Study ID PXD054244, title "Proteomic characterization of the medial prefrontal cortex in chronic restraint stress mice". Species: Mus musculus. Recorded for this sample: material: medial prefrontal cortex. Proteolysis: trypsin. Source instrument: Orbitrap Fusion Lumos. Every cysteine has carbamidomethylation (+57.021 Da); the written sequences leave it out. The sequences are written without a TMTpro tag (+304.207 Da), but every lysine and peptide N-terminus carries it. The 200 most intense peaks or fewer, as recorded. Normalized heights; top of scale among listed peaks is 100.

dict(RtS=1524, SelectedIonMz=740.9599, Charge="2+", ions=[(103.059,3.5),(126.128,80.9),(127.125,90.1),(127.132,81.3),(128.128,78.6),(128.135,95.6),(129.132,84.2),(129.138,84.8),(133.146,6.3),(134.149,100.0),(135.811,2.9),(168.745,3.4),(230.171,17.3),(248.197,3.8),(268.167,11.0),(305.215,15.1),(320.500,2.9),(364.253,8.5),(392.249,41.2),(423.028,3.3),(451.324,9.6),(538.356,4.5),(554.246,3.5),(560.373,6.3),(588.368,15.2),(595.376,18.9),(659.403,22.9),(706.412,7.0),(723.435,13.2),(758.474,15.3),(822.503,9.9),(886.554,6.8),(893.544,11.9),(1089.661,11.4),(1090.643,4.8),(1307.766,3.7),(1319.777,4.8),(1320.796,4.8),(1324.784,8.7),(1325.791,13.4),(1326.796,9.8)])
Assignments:
  451.324 y1
  538.356 y2
  595.376 y3
  723.435 y4
  822.503 y5
  893.544 y6
  1089.661 y8
  392.249 b1
  588.368 b3
  659.403 b4
  758.474 b5
  706.412 y4-NH3
  364.253 a1
  560.373 a3
  268.167 int(PVA)
  305.215 cleaved tag
  126.128 reporter ion
  127.125 reporter ion
  127.132 reporter ion
  128.128 reporter ion
  128.135 reporter ion
  129.132 reporter ion
  129.138 reporter ion
  133.146 reporter ion
  134.149 reporter ion
Peptide matches: {"SPVAVQGSK": "probable"}
PTMs: only the fixed ones
Calculated mass: 1479.8906 Da
Precursor error: +9.9 ppm
Intensity explained: 90%
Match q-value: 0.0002
Protein's organism: Mus musculus
Neutral mass: 1479.905 Da